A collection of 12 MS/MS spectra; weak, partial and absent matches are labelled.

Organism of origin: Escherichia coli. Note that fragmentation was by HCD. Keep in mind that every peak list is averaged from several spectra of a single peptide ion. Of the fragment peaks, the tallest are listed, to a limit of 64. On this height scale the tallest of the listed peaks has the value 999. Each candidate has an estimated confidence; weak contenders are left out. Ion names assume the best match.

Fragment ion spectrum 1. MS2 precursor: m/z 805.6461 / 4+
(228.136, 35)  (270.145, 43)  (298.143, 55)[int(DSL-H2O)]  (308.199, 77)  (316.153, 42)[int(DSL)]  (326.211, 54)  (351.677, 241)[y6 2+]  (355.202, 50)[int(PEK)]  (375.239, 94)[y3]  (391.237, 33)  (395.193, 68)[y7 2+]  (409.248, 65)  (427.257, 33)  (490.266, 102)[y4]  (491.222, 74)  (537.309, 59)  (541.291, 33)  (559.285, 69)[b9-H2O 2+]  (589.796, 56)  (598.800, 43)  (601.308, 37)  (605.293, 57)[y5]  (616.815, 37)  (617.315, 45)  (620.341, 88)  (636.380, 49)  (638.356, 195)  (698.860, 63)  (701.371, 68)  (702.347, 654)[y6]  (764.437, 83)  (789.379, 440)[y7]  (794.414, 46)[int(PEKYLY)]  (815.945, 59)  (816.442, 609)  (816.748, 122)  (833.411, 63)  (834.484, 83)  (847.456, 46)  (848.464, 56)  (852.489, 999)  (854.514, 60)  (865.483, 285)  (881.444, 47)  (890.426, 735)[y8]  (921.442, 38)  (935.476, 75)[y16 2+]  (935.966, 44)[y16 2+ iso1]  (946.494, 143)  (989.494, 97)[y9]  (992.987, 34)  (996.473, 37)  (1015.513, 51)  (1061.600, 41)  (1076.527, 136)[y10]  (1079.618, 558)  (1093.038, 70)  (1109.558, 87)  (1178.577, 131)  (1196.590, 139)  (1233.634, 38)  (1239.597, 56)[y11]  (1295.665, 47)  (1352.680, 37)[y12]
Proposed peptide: VEM[Oxidation]NVQYRVTNPEKYLYSVTSPDDSLR (confidence 0.90)

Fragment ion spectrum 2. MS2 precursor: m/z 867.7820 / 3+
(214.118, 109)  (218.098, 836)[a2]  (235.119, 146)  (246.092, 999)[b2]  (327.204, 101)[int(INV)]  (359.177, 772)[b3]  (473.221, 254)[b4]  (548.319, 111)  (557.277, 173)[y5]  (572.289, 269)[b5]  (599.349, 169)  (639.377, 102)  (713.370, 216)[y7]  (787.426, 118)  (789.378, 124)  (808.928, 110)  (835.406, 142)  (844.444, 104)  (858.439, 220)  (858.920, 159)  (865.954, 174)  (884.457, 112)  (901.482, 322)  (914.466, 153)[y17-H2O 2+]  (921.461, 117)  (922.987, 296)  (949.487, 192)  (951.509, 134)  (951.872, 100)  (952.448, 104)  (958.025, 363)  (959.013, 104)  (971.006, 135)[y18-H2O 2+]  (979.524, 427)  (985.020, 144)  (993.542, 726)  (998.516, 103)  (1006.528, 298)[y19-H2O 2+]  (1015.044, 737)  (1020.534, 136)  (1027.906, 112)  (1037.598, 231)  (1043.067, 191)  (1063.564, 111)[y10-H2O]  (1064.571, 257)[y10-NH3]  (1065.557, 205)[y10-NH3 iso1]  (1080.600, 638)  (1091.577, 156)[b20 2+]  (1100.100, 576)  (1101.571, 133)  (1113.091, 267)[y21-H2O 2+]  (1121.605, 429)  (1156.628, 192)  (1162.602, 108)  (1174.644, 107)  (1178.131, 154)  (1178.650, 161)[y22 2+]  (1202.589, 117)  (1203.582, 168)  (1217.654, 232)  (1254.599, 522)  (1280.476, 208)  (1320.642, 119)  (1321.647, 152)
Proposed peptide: NMINVALNNGTLQHPVK[Carboxy]GVHTGSR (confidence 0.90)

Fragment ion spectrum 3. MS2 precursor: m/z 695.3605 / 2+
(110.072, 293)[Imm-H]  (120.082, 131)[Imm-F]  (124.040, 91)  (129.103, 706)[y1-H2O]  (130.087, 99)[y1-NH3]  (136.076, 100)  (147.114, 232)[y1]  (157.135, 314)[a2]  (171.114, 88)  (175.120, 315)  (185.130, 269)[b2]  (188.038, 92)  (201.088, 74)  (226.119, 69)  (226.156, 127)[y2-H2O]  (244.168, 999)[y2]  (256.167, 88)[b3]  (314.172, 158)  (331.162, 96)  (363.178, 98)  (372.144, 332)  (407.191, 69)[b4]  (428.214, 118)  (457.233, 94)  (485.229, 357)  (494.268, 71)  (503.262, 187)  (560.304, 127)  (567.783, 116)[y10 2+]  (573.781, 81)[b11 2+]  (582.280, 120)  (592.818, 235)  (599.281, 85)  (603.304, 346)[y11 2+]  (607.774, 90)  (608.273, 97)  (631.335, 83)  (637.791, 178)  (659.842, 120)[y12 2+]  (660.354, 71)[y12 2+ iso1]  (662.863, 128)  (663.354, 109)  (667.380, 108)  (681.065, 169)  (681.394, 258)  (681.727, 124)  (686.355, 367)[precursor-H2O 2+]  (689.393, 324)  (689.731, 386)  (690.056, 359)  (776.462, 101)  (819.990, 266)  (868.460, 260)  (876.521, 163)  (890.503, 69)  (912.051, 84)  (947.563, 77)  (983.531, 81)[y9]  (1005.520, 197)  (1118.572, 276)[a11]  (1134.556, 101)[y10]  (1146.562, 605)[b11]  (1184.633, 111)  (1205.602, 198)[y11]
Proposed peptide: ALAEHGIVFGEPK with a sodium ion in place of a proton (+21.982 Da); the site is not settled (confidence 0.99)

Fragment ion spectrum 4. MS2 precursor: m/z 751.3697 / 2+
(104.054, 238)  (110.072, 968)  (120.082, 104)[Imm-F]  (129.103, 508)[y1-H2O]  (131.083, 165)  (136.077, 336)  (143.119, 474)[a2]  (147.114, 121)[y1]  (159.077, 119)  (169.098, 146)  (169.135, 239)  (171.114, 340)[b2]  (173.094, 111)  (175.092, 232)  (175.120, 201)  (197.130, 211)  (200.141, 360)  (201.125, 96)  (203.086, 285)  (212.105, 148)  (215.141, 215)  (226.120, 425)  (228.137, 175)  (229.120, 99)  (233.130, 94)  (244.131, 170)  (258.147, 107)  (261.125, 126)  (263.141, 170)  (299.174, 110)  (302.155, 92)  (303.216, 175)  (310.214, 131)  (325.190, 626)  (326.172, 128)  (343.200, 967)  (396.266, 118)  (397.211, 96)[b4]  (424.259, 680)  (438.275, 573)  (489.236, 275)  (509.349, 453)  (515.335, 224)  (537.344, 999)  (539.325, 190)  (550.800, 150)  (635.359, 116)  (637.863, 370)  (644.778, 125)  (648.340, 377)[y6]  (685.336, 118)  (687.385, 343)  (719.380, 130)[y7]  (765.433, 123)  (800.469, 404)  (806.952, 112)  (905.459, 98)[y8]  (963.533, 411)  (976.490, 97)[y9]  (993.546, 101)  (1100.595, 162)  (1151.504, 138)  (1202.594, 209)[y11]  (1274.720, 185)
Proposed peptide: GIQ[Deamidated]PEAWAPFAEGK (confidence 0.90)

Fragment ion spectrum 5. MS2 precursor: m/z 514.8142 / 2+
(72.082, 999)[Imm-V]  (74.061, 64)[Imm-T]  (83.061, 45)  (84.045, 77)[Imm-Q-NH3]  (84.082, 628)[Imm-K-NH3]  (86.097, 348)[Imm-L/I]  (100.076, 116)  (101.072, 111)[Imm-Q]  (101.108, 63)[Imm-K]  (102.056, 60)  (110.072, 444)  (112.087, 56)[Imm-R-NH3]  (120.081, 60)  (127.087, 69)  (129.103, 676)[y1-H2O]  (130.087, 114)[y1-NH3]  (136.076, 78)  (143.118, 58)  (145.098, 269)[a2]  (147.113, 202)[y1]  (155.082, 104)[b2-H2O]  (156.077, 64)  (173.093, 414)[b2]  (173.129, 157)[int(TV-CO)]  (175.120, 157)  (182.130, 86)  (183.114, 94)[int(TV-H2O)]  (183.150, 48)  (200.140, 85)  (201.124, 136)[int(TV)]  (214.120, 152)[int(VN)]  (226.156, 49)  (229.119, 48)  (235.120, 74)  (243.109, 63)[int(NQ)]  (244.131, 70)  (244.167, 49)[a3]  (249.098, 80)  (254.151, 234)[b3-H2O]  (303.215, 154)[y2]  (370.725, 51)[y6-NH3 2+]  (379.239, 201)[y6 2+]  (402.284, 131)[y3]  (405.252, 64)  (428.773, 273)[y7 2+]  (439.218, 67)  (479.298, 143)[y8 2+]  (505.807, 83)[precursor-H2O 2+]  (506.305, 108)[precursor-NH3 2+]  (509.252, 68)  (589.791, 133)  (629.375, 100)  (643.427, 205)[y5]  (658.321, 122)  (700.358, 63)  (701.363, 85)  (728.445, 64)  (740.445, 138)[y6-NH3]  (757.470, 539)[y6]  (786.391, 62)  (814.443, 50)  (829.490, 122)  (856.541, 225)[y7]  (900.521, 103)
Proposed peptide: ATVNQLVRK (confidence 0.99)

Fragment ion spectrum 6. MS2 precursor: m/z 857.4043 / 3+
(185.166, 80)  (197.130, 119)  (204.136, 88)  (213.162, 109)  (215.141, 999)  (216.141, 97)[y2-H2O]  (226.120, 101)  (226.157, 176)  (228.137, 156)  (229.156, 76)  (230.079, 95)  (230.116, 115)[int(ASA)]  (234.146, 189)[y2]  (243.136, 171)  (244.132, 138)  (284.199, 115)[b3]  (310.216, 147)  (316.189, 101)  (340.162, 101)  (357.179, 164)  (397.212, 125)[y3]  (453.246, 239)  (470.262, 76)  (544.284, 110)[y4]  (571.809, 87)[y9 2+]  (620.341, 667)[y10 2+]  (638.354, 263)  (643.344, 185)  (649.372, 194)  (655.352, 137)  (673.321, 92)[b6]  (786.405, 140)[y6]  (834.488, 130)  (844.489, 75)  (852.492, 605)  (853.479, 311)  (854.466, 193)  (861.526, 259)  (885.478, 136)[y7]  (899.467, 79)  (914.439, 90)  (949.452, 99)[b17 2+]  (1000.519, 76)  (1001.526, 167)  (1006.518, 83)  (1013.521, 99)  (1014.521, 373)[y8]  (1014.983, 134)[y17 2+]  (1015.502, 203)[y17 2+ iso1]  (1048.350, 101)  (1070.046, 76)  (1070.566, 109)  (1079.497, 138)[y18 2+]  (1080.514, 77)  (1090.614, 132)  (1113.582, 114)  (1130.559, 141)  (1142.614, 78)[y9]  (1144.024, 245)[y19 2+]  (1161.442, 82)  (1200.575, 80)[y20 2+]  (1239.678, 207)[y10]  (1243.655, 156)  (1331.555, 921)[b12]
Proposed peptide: GLIEEMASAYEDPKEVIEFYSK with a sodium ion in place of a proton (+21.982 Da) (unlocalised) (confidence 0.99)

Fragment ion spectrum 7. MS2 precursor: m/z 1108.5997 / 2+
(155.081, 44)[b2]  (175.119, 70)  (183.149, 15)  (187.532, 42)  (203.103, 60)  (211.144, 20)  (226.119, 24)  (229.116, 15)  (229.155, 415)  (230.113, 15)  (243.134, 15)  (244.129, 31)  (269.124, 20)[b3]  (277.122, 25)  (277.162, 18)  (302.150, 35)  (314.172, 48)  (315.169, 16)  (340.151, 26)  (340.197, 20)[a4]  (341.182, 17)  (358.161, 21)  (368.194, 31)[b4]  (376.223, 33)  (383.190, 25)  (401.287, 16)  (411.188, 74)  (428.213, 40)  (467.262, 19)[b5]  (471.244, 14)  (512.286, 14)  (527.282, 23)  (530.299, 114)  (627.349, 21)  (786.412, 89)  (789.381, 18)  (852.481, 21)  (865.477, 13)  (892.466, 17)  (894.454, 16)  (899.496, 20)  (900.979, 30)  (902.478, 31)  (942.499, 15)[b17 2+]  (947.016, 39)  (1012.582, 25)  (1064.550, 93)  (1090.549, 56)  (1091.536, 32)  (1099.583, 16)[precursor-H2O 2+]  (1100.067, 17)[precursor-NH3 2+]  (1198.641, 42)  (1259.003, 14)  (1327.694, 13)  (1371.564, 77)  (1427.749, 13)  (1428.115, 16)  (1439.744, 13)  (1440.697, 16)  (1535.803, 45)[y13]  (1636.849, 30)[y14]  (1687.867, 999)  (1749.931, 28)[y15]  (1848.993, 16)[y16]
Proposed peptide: PGNVVLTPTILRDSQEYVSK (confidence 0.90)

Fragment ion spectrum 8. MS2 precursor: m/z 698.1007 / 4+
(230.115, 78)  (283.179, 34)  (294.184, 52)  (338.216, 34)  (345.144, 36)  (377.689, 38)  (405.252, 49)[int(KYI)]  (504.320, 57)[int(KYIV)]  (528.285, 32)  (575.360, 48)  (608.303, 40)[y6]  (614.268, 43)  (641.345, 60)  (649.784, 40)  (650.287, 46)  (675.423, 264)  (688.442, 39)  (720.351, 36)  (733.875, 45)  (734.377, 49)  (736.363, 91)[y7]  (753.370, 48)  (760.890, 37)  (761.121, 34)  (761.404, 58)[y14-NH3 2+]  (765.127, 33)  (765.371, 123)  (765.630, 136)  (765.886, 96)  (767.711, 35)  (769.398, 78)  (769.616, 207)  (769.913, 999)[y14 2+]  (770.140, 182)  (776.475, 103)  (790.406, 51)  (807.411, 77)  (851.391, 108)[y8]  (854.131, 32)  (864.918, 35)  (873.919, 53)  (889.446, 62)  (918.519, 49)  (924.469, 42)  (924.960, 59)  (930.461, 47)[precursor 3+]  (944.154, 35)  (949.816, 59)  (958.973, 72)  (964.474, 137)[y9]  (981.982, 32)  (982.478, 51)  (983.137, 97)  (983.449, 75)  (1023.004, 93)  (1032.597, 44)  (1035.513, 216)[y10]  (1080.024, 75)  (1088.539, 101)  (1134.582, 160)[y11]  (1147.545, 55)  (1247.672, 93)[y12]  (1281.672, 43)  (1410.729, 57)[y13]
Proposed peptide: MTTGQLNM[Oxidation]TEKKYIVALDQGTTSSR (confidence 0.45) / M[Oxidation]TTGQLNMTEKKYIVALDQGTTSSR (confidence 0.45)

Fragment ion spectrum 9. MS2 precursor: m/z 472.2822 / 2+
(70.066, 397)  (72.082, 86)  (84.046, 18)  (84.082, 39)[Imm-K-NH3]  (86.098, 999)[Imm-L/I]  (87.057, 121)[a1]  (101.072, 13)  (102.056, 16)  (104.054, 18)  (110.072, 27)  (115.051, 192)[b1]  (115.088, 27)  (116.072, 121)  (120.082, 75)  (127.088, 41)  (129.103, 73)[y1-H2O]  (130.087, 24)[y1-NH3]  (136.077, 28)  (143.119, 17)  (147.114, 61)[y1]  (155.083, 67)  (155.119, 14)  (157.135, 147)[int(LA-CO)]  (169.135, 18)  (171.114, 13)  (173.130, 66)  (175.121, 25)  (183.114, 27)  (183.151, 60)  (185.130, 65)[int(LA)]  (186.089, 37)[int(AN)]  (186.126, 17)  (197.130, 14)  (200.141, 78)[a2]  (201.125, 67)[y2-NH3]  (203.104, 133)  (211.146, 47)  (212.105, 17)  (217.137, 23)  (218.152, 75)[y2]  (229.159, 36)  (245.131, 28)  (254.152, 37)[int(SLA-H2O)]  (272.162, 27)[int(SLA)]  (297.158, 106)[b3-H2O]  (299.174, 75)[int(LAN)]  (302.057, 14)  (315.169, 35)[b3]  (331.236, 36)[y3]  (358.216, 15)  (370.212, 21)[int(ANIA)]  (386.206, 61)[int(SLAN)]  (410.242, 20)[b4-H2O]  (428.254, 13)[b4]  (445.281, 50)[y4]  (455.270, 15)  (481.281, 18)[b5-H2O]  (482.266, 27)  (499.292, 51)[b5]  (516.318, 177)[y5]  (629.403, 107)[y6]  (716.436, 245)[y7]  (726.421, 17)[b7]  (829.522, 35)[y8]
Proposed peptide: [Carbamyl]-ALSLANIAK (confidence 0.99)

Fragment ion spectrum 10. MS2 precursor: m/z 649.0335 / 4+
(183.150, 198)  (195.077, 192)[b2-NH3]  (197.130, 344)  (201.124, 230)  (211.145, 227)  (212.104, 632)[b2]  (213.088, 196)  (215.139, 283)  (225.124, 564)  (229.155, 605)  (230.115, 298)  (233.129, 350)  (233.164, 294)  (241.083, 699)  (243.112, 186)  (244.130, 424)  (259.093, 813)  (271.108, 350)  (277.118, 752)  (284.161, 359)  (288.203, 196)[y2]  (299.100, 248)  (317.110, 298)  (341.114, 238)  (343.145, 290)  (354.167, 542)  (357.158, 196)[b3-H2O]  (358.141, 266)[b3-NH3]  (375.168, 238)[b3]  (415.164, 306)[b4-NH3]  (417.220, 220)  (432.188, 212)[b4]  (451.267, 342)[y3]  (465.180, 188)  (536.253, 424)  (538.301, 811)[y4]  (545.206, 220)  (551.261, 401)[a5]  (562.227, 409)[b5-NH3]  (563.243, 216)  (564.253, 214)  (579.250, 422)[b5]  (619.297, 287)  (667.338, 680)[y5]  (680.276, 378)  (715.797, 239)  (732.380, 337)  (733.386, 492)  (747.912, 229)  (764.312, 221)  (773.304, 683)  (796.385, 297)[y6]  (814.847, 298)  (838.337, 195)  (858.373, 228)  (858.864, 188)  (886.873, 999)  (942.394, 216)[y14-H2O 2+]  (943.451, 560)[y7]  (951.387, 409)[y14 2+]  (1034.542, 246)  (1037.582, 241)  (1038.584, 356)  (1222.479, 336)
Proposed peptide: NPYGFIGGIDAHC[Glutathione]FEESYLR (confidence 0.99)

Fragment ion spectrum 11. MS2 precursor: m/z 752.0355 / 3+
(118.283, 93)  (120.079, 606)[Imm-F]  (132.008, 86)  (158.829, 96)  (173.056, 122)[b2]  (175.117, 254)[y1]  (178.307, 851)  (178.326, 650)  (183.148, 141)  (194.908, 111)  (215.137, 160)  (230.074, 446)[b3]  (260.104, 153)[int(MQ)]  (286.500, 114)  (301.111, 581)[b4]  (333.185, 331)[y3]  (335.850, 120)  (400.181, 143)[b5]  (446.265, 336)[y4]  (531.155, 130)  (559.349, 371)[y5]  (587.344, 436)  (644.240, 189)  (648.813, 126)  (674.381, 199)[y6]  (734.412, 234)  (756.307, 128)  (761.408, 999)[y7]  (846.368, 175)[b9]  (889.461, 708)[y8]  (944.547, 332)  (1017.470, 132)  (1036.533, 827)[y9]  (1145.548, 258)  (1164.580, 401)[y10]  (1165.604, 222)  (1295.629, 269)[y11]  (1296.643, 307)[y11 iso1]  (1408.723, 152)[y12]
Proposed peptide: DGGAVANNFLMQFQSDILGTR (confidence 0.99)

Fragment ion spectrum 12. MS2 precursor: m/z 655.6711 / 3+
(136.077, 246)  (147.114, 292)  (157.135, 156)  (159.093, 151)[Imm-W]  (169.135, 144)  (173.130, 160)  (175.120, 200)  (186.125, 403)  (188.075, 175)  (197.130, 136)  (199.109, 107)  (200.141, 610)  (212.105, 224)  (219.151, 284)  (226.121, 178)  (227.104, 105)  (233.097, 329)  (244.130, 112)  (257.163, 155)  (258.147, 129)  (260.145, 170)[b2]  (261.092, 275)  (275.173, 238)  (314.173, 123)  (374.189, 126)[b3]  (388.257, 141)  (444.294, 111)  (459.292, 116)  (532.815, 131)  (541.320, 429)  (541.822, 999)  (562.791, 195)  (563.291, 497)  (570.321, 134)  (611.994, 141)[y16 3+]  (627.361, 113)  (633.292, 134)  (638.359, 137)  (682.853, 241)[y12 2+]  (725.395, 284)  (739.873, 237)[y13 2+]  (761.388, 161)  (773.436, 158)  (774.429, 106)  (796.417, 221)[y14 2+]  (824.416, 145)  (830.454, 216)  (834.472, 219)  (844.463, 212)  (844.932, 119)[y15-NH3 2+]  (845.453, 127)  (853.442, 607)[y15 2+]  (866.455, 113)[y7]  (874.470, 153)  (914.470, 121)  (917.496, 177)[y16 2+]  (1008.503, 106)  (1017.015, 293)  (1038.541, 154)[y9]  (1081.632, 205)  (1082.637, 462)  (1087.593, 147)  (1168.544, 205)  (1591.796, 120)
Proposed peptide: MKNINPTQTAAWQALQK, carrying a sodium ion in place of a proton (+21.982 Da) at an undetermined site (confidence 0.90)